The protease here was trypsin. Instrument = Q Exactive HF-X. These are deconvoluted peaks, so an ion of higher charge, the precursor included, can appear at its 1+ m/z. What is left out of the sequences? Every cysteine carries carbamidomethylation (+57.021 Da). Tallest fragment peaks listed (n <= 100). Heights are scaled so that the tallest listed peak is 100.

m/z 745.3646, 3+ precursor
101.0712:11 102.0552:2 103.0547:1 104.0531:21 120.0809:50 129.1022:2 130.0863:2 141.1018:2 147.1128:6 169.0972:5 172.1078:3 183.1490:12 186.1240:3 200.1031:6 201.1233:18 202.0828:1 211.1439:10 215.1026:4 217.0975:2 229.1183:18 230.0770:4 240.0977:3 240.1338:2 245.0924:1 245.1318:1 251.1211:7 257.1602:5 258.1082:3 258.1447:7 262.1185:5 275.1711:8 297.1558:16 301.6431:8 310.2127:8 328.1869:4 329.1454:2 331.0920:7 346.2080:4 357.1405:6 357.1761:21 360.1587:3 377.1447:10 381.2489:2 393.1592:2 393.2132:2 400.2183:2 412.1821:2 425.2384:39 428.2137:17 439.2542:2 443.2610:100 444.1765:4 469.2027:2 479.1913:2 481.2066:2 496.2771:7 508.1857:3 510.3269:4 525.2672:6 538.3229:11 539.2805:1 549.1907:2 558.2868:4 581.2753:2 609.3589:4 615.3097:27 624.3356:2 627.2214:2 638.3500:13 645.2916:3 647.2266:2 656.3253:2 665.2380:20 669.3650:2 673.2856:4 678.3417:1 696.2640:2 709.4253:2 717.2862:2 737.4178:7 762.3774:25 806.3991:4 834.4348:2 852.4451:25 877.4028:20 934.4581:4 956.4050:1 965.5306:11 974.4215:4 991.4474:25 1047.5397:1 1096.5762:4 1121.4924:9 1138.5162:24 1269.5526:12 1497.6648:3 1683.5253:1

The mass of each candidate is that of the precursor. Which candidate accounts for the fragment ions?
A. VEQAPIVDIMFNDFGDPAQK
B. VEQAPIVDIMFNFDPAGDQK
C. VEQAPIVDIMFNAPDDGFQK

VEQAPIVDIMFNDFGDPAQK, option A. Series b and y, matched ions: 21 for A, 17 for B and 17 for C.

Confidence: 99%
Assigned peaks: [(101.0712, "immonium Q"), (102.0552, "immonium E"), (104.0531, "immonium M"), (120.0809, "immonium F"), (129.1022, "y1-18"), (130.0863, "y1-17"), (141.1018, "internal AP-28"), (147.1128, "y1"), (169.0972, "internal AP"), (172.1078, "internal QA-28"), (183.1490, "internal PI-28"), (200.1031, "internal QA"), (201.1233, "a2"), (202.0828, "internal ND-28"), (211.1439, "internal PI"), (215.1026, "internal VD"), (229.1183, "b2"), (230.0770, "internal ND"), (240.0977, "internal EQ-18"), (245.1318, "internal IM"), (257.1602, "y2-18"), (258.1082, "internal EQ"), (258.1447, "y2-17"), (262.1185, "internal FN"), (275.1711, "y2"), (297.1558, "internal QAP"), (310.2127, "internal PIV"), (328.1869, "internal IVD"), (329.1454, "internal EQA"), (346.2080, "y3"), (357.1761, "b3"), (360.1587, "internal DIM"), (377.1447, "internal FND"), (381.2489, "internal APIV"), (393.1592, "internal MFN"), (400.2183, "a4"), (412.1821, "internal DPAQ"), (425.2384, "internal PIVD"), (428.2137, "b4"), (443.2610, "y4"), (508.1857, "internal MFND"), (525.2672, "b5"), (538.3229, "internal PIVDI"), (558.2868, "y5"), (615.3097, "y6"), (638.3500, "b6"), (669.3650, "internal PIVDIM"), (709.4253, "a7"), (737.4178, "b7"), (762.3774, "y7"), (834.4348, "b8-18"), (852.4451, "b8"), (877.4028, "y8"), (965.5306, "b9"), (974.4215, "y9-17"), (991.4474, "y9"), (1096.5762, "b10"), (1121.4924, "y10-17"), (1138.5162, "y10"), (1269.5526, "y11"), (1497.6648, "y13")]